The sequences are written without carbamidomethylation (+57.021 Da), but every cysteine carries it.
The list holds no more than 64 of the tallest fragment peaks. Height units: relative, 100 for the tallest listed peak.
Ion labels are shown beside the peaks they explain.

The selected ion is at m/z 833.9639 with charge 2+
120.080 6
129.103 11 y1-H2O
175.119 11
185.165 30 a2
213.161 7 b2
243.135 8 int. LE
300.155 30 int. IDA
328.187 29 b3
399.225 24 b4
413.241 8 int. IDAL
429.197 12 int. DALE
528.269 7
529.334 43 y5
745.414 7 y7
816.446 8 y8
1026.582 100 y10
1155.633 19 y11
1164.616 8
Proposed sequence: VIDALEPLASEPALTK
Estimated probability: 99%
Modified residues: none
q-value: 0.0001

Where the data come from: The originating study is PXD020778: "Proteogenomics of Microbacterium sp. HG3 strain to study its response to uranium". Sampled organism(s): Microbacterium sp. Conditions of this sample: strain: HG3. The digesting enzyme was trypsin. The mass spectrometer used for acquisition was Q Exactive HF.